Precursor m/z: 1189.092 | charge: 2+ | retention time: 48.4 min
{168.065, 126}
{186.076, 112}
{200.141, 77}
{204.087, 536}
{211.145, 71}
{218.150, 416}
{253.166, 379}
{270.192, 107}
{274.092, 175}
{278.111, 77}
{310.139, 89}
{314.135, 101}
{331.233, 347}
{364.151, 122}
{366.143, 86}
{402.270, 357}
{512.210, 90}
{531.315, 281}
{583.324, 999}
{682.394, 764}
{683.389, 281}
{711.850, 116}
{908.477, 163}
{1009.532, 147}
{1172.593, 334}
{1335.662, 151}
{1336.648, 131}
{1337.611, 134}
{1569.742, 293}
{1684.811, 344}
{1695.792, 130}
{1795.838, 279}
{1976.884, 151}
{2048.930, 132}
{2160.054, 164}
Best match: LRPTDVPETYYSFNYEALAK (0.99)
Mods: none
Formula: C110H161N25O34
Intensity explained: 67%
Cleavages seen: 13 of 19
Species: Mus musculus
Neutral mass: 2376.169 Da
Peak assignments:
| m/z | ion |
|---|---|
| 218.150 | y2+ |
| 331.233 | y3+ |
| 402.270 | y4+ |
| 531.315 | y5+ |
| 1695.792 | y14+ |
| 270.192 | b2+ |
| 583.324 | b5+ |
| 682.394 | b6+ |
| 908.477 | b8+ |
| 1009.532 | b9+ |
| 1172.593 | b10+ |
| 1335.662 | b11+ |
| 711.850 | b12++ |
| 1569.742 | b13+ |
| 2160.054 | b18+ |
| 200.141 | y2-H2O+ |
| 253.166 | b2-NH3+ |
| 314.135 | PTD internal |
| 364.151 | YEA internal |
| 512.210 | YSFN internal |

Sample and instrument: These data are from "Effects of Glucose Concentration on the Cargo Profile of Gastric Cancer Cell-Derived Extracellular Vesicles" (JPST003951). The sample was sourced from Mus musculus. The study asks how glucose availability shapes the cargo of extracellular vesicles released by gastric cancer cells. GAN-KP mouse gastric cancer cells were cultured in normal glucose, high glucose or long-term high glucose (a model of chronic diabetes), and EVs from the conditioned media were profiled by proteomics and transcriptomics. EVs isolated from conditioned media of GAN-KP cells; proteins analysed by LC-MS/MS on a Q Exactive and searched against SwissProt Mus musculus. Experimental condition: strain: GAN-KP gastric cancer cells; material: extracellular vesicles from conditioned medium. For digestion, trypsin was used. The mass spectrometer used for acquisition was Q Exactive.